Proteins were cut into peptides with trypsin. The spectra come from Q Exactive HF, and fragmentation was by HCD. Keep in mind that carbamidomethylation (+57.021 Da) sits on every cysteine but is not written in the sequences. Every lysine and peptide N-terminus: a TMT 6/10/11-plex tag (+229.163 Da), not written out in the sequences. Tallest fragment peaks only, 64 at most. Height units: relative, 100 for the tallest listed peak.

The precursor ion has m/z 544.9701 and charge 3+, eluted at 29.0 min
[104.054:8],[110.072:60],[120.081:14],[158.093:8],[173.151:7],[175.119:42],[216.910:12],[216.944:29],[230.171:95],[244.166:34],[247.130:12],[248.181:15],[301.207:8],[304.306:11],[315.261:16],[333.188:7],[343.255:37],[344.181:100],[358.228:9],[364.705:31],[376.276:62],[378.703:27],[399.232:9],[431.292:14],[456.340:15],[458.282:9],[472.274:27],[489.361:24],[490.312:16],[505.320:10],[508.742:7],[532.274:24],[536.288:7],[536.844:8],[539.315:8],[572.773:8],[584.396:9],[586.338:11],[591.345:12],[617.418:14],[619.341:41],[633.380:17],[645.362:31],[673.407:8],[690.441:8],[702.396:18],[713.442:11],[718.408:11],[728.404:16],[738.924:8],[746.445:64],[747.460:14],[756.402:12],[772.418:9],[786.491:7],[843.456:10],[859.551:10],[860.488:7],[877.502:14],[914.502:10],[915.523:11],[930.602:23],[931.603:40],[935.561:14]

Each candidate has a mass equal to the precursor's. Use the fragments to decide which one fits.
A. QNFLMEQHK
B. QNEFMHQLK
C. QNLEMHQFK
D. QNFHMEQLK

Final answer: D, QNFHMEQLK.

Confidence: 0.99
Ions assigned: 104.054 (imm(M)), 110.072 (imm(H)), 120.081 (imm(F)), 230.171 (cleaved tag), 358.228 (b1), 376.276 (y1), 378.703 (b4++), 472.274 (b2), 489.361 (y2), 508.742 (b6++), 572.773 (b7++), 591.345 (a3), 617.418 (y3), 619.341 (b3), 728.404 (a4), 756.402 (b4), 877.502 (y5)